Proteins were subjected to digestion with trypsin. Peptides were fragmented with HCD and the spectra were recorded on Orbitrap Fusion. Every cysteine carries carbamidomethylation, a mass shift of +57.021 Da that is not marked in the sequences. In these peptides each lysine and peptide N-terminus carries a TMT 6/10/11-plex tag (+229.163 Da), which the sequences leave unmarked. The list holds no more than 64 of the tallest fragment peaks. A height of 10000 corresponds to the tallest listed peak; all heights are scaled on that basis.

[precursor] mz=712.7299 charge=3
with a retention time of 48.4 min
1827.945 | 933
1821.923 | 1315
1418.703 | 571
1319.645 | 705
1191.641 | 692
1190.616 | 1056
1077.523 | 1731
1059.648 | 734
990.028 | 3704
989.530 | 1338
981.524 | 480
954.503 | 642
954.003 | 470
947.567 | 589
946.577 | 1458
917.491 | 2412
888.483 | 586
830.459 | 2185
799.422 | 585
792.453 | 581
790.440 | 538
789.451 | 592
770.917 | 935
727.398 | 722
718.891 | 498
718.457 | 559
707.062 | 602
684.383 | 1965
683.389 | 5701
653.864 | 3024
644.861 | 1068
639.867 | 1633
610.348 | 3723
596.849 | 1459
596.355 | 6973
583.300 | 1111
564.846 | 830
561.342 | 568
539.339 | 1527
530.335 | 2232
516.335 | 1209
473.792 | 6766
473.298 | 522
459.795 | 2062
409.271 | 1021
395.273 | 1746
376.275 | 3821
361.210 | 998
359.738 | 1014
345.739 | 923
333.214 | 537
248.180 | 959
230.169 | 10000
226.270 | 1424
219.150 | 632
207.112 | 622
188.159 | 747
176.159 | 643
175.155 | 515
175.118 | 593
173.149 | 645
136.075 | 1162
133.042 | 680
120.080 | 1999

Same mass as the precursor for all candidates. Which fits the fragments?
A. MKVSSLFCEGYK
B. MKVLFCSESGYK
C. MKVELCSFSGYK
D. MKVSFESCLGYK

C = MKVELCSFSGYK. b and y ions matched in the spectrum: 12 for A, 14 for B, 24 for C and 12 for D.

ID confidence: near certain, 99%
Labelled peaks: cleaved tag at 230.169 | y3 at 596.355 | b4++ at 473.792 | y4 at 683.389 | y1 at 376.275 | b6++ at 610.348 | b7++ at 653.864 | y6 at 917.491 | b5++ at 530.335 | y5 at 830.459 | imm F at 120.080 | y7 at 1077.523 | y2 at 539.339 | b4 at 946.577 | imm Y at 136.075 | b7-H2O++ at 644.861 | y8 at 1190.616 | b3++ at 409.271 | b2++ at 359.738 | b1 at 361.210 | b9++ at 770.917 | b5 at 1059.648 | b8++ at 727.398 | y9 at 1319.645 | imm C(cam) at 133.042 | prec-NH3+++ at 707.062 | y11++ at 888.483 | b10++ at 799.422 | y10 at 1418.703 | b2 at 718.457 | a1 at 333.214 | b8-NH3++ at 718.891